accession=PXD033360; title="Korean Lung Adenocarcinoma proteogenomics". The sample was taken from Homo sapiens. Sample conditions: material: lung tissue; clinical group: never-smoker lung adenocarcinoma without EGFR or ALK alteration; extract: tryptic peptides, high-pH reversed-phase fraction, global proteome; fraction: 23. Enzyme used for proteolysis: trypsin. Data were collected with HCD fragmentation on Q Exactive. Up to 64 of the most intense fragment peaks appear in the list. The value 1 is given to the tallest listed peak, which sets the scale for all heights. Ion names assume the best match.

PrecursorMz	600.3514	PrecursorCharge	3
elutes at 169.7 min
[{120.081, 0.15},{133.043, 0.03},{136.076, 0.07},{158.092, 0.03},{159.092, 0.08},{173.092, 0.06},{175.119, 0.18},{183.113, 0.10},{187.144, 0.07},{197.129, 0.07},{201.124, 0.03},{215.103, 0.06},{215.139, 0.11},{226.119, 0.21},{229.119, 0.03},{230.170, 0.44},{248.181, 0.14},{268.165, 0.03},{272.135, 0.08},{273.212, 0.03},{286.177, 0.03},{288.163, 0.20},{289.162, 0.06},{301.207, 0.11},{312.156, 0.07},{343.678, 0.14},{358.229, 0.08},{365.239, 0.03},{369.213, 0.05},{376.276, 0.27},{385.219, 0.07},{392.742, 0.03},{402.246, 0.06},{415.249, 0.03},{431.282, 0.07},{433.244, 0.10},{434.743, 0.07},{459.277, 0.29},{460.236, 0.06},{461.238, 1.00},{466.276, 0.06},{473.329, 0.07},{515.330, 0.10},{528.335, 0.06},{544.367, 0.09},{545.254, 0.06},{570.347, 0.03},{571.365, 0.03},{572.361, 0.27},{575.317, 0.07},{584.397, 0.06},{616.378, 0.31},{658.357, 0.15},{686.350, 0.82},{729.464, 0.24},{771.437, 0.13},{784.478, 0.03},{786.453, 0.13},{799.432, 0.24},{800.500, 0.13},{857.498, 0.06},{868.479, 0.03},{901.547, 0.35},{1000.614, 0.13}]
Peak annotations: 175.119 [y1], 289.162 [y2], 402.246 [y3], 515.330 [y4], 616.378 [y5], 729.464 [y6], 365.239 [y6^2], 800.500 [y7], 901.547 [y8], 1000.614 [y9], 301.207 [b1], 461.238 [b2], 686.350 [b4], 799.432 [b5], 158.092 [y1-17], 272.135 [y2-17], 385.219 [y3-17], 273.212 [a1], 433.244 [a2], 658.357 [a4], 771.437 [a5], 173.092 [internal-TA], 183.113 [internal-VT-18], 187.144 [internal-LT-28], 197.129 [internal-LT-18], 201.124 [internal-VT], 215.139 [internal-LT], 226.119 [internal-PQ], 268.165 [internal-TAL-18], 286.177 [internal-TAL], 133.043 [C(cam) immonium], 230.170 [whole tag]
Peptide: [TMT6plex]-AC[Carbamidomethyl]PQIVTALTLLNR (0.99)
Molecular formula: C76[13C]4H140N21[15N]O22S; Mass error: -0.8 ppm; Cleavages seen: 12 of 13; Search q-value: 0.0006; Taxon: Homo sapiens; Order taken from the database: P3-Q4